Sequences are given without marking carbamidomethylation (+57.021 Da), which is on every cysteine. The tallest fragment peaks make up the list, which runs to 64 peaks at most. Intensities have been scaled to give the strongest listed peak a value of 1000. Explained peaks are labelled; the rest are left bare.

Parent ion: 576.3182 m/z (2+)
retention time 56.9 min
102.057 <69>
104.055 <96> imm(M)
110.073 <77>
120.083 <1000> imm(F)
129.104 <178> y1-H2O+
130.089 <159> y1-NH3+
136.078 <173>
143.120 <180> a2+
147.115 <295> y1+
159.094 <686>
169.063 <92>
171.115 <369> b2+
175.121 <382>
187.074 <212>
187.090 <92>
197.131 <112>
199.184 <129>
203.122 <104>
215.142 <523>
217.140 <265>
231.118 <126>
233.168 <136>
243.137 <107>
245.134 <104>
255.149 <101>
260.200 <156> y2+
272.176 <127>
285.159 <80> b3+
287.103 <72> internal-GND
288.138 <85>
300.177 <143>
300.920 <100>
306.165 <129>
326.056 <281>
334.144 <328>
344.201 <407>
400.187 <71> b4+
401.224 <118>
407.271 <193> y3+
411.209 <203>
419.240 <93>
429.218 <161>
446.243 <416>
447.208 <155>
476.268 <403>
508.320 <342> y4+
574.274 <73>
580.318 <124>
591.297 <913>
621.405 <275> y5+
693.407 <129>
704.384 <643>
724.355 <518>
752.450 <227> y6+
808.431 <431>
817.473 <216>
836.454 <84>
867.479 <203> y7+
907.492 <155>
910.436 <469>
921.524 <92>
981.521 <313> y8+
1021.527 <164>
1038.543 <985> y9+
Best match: IGNDMLTFLK
Confidence in the match: near certain, 99%
Error: +14.1 ppm; Intensity explained: 33%; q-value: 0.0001; Protein: Peptide deformylase (defB, A0A1D2K9P2); Organism: Brochothrix thermosphacta; Measured neutral mass: 1150.622 Da
Likely interfering peptide: EIWFMGVDR (2+, m/z 576.79): 175.121 -> y1+; 243.137 -> b2+; 429.218 -> b3+; 446.243 -> y4+; 724.355 -> y6+; 910.436 -> y7+

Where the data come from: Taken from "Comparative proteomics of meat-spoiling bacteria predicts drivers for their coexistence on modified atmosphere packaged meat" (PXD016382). Recorded for this sample: material: bacterial cells; medium: meat simulation medium; time: exponential growth phase. Protease for the digest: trypsin. Note that the data were acquired on Q Exactive HF-X with HCD fragmentation.